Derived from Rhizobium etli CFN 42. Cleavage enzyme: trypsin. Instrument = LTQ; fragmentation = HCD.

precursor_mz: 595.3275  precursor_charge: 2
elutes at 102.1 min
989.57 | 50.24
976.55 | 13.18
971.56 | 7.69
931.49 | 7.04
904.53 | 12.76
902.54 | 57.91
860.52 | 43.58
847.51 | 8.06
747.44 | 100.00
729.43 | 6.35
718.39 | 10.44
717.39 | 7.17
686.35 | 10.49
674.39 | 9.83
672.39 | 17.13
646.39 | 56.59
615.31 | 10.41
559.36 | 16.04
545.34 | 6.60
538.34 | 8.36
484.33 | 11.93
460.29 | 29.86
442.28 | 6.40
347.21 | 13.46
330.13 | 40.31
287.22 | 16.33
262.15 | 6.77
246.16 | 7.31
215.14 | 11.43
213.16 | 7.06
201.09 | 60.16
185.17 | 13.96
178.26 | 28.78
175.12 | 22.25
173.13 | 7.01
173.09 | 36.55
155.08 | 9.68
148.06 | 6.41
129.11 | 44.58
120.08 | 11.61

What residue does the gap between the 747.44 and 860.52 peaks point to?
That is a gap of 113.08, so it matches leucine or isoleucine (L/I) (residue mass 113.08).

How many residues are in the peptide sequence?
Number of residues: 11.

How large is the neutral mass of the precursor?
The value is 1188.640 Da, the product of (m/z − 1.00728) and 2.

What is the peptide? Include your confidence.
AEELTSVLTAR
Assignment confidence: 99%

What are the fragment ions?
747.44 = y7, 201.09 = b2, 646.39 = y6, 989.57 = y9, 860.52 = y8, 330.13 = b3, 173.09 = a2, 460.29 = y4, 175.12 = y1, 559.36 = y5, 185.17 = int(VL-CO), 347.21 = y3, 215.14 = int(LT), 971.56 = y9-H2O, 246.16 = y2, 213.16 = int(VL), 442.28 = y4-H2O, 729.43 = y7-H2O

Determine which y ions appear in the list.
y1, y2, y3, y4, y5, y6, y7, y8 and y9.

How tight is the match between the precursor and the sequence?
From the calculated m/z, 595.3248, an error of +4.6 ppm follows.

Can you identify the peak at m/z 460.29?
For m/z 460.29, the assignment is y4: the last 4 residues (LTAR), charge 1+.